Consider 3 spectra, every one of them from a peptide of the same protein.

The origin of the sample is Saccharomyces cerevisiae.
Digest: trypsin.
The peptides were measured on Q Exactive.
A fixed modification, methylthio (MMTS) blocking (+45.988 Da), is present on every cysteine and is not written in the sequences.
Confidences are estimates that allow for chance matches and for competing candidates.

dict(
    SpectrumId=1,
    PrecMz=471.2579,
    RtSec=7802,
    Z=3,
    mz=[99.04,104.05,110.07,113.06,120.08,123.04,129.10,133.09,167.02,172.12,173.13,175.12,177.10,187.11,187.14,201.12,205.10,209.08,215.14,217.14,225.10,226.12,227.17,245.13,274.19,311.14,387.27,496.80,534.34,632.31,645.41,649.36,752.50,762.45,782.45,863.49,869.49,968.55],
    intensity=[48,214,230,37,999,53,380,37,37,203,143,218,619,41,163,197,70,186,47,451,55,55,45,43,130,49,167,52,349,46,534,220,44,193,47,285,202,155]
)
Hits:
* GFTDKTLDFLVR: 99%
Fragment matches:
| m/z | ion |
|---|---|
| 120.08 | imm. F |
| 177.10 | a_2 |
| 534.34 | y_4 |
| 863.49 | y_7 |
| 649.36 | y_5 |
| 175.12 | y_1 |
| 762.45 | y_6 |
| 387.27 | y_3 |
| 187.14 | TL-CO internal |
| 274.19 | y_2 |
| 205.10 | b_2 |
| 215.14 | TL internal |
| 632.31 | b_6-H2O |

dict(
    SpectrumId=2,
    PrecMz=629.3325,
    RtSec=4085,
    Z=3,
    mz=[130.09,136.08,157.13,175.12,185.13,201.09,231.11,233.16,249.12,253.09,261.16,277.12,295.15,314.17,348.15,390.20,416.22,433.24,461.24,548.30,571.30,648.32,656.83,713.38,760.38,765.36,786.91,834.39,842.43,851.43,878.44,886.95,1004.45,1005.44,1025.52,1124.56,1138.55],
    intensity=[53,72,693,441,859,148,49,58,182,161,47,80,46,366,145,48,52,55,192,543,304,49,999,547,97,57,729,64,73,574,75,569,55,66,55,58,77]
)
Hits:
* IAEFLGNPGARPDVHHR: 99%
Fragment matches:
| m/z | ion |
|---|---|
| 656.83 | y_12^2 |
| 185.13 | b_2 |
| 786.91 | y_14^2 |
| 157.13 | a_2 |
| 851.43 | y_15^2 |
| 886.95 | y_16^2 |
| 713.38 | y_13^2 |
| 548.30 | y_4 |
| 175.12 | y_1 |
| 314.17 | b_3 |
| 571.30 | y_10^2 |
| 461.24 | b_4 |
| 249.12 | EF-CO internal |
| 201.09 | AE internal |
| 348.15 | AEF internal |
| 760.38 | y_6 |
| 277.12 | EF internal |
| 878.44 | y_16-NH3^2 |
| 233.16 | FL-CO internal |
| 433.24 | a_4 |
| 648.32 | y_12-NH3^2 |
| 390.20 | EFL internal |
| 261.16 | FL internal |
| 295.15 | y_2-NH3 |

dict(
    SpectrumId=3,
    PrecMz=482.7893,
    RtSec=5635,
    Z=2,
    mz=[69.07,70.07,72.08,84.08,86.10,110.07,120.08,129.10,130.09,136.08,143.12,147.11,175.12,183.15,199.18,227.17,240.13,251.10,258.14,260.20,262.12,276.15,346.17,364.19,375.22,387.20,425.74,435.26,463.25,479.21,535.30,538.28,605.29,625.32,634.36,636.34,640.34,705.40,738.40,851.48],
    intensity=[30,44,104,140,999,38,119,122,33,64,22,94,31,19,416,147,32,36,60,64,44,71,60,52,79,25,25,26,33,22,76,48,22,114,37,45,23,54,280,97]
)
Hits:
* ILLSYVEK: 99%
Fragment matches:
| m/z | ion |
|---|---|
| 86.10 | imm. L/I |
| 199.18 | a_2 |
| 738.40 | y_6 |
| 227.17 | b_2 |
| 84.08 | imm. K-NH3 |
| 129.10 | y_1-H2O |
| 625.32 | y_5 |
| 72.08 | imm. V |
| 851.48 | y_7 |
| 147.11 | y_1 |
| 375.22 | y_3 |
| 276.15 | y_2 |
| 136.08 | imm. Y |
| 346.17 | LSY-H2O internal |
| 258.14 | y_2-H2O |
| 364.19 | LSY internal |
| 538.28 | y_4 |
| 251.10 | SY internal |
| 130.09 | y_1-NH3 |
| 463.25 | LSYV internal |
| 479.21 | SYVE internal |

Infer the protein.
Low-affinity Fe(2+) transport protein (FET4, P40988).

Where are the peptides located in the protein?
IAEFLGNPGARPDVHHR (4-20), GFTDKTLDFLVR (81-92), ILLSYVEK (535-542).

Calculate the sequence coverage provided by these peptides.
37 of 552 residues, which is 7%.